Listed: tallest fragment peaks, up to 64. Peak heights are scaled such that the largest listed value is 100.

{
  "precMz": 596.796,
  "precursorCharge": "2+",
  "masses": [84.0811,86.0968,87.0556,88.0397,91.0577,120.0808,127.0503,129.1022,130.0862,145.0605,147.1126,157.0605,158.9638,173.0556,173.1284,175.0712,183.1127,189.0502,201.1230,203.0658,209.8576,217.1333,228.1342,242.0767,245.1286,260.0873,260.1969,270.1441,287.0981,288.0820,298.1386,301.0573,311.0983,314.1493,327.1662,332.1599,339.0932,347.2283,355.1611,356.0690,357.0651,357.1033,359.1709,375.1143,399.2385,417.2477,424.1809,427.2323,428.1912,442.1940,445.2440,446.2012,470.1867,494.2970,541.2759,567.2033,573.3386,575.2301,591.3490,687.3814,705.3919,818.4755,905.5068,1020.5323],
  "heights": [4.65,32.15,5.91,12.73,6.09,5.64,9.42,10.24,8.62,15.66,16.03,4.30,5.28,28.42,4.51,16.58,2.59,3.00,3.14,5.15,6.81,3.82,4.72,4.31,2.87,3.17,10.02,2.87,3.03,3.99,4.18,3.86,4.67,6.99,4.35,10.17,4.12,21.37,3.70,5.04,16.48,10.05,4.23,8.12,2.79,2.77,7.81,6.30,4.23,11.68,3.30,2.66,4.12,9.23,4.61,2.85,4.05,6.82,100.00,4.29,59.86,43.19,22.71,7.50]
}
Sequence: DGN(+0.98)SLNPFSIK
Chance of being right: 99%
PTMs: deamidation on N3 | Formula: C52H81N13O19 | Explained intensity: 79% | Observed mass: 1191.577 Da
Marked peaks: 84.0811 -> imm. K-NH3 | 86.0968 -> imm. L/I | 87.0556 -> imm. N | 88.0397 -> a1 | 120.0808 -> imm. F | 129.1022 -> y1-H2O | 130.0862 -> y1-NH3 | 145.0605 -> a2 | 147.1126 -> y1 | 173.0556 -> b2 | 173.1284 -> SL-CO internal | 175.0712 -> N(+0.98)S-CO internal | 183.1127 -> SL-H2O internal | 201.1230 -> SL internal | 203.0658 -> N(+0.98)S internal | 217.1333 -> PF-CO internal | 228.1342 -> LN internal | 245.1286 -> PF internal | 260.0873 -> a3 | 260.1969 -> y2 | 288.0820 -> b3 | 314.1493 -> PFS-H2O internal | 332.1599 -> PFS internal | 347.2283 -> y3 | 357.1033 -> b4-H2O | 359.1709 -> NPF internal | 375.1143 -> b4 | 445.2440 -> PFSI internal | 446.2012 -> NPFS internal | 470.1867 -> b5-H2O | 494.2970 -> y4 | 573.3386 -> y5-H2O | 591.3490 -> y5 | 687.3814 -> y6-H2O | 705.3919 -> y6 | 818.4755 -> y7 | 905.5068 -> y8 | 1020.5323 -> y9

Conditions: The specimen is from Nitrososphaera viennensis EN76. Proteolysis was carried out with trypsin. For these measurements the instrument was Q Exactive HF. Fragment peaks have been charge-reduced to 1+ wherever their charge could be determined.